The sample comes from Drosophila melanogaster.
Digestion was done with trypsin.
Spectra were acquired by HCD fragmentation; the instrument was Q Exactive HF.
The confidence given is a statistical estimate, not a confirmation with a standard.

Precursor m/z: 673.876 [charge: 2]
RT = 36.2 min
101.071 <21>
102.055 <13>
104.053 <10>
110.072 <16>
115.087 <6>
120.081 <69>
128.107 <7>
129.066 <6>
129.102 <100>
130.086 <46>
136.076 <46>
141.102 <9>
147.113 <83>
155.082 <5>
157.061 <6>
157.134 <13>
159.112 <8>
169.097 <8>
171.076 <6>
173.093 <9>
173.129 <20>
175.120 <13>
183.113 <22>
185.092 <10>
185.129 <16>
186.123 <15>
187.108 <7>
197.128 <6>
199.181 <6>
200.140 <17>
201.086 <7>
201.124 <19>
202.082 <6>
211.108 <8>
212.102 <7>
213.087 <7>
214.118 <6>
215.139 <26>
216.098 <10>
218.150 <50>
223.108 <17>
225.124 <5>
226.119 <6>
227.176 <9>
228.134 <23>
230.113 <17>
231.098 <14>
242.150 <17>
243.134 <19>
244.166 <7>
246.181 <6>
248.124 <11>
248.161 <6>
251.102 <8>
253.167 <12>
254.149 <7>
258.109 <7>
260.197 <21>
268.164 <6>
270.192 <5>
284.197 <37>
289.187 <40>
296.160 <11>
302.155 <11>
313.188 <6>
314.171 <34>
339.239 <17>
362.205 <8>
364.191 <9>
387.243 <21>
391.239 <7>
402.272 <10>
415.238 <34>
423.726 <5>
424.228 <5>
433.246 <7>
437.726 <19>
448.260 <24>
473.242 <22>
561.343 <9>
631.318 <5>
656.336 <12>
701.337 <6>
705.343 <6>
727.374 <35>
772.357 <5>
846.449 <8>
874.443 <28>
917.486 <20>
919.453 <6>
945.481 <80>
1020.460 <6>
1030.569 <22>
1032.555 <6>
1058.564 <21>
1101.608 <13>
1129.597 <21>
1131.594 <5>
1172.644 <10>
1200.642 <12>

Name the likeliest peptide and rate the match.
IRGEAEAFAIAAK
Confidence: 99%

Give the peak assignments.
| m/z | ion |
|---|---|
| 102.06 | imm E |
| 120.08 | imm F |
| 129.10 | y1-H2O |
| 130.09 | y1-NH3 |
| 147.11 | y1 |
| 200.14 | y2-H2O |
| 201.12 | y2-NH3 |
| 218.15 | y2 |
| 253.17 | b2-NH3 |
| 258.11 | internal GEA |
| 270.19 | b2 |
| 289.19 | y3 |
| 364.19 | b7²⁺ |
| 402.27 | y4 |
| 437.73 | b8²⁺ |
| 473.24 | b9²⁺ |
| 656.34 | b6 |
| 727.37 | b7 |
| 846.45 | a8 |
| 874.44 | b8 |
| 917.49 | a9 |
| 945.48 | b9 |
| 1030.57 | a10 |
| 1058.56 | b10 |
| 1101.61 | a11 |
| 1129.60 | b11 |
| 1172.64 | a12 |
| 1200.64 | b12 |

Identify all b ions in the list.
b2, b6, b7, b8, b9, b10, b11 and b12.

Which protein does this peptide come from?
Flotillin-1 (Flo1, O61491), residues 321 to 333.